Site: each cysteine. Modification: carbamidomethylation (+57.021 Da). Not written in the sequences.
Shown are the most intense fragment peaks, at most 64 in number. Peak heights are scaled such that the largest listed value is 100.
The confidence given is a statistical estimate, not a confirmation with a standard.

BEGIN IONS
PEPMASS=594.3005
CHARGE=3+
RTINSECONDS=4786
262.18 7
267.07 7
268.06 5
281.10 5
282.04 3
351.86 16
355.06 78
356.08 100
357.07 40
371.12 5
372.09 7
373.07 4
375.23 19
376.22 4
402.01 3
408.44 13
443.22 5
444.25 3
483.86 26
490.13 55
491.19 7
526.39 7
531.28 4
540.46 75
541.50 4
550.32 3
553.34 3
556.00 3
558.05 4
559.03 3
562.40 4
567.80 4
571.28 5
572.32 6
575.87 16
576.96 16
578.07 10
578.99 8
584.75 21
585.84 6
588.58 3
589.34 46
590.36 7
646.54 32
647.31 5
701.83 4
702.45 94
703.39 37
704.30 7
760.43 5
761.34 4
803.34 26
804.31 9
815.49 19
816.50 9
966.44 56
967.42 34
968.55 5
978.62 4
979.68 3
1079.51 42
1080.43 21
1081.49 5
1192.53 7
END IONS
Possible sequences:
- TGVDTEAEYIIVDLDK (99%)
Mods: none; Monoisotopic mass: 1779.8778 Da; Intensity explained: 62%; Bonds covered: 7 of 15; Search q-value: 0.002; Protein: Phage major tail protein, TP901-1 family (NCTC503_02179, A0A4U9RSA4); Protein positions: 84-99; Organism: Hathewaya histolytica; Order taken from the database: T1-E8, D15-K16
Fragment assignments: 262.18 is y2 | 351.86 is y6++ | 375.23 is y3 | 376.22 is y3 isotope | 408.44 is y7++ | 483.86 is b9++ | 490.13 is y4 or y8++ | 531.28 is b10-H2O++ | 540.46 is b10++ | 571.28 is y5-H2O | 572.32 is y5-NH3 | 589.34 is y5 | 590.36 is y5 isotope | 646.54 is b12++ | 702.45 is y6 | 703.39 is y6 isotope | 760.43 is b14++ | 803.34 is b8 | 804.31 is b8 isotope | 815.49 is y7 | 816.50 is y7 isotope | 966.44 is b9 | 967.42 is b9 isotope | 978.62 is y8 | 1079.51 is b10 | 1080.43 is b10 isotope | 1192.53 is b11

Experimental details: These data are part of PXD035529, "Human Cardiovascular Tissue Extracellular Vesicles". Conditions of this sample: organism: Homo sapiens; material: aortic valve tissue extracellular vesicles. Proteins were digested with trypsin. MS instrument: Orbitrap Fusion Lumos | fragmentation: CID. MS2 resolution: low (0.5 m/z tolerance).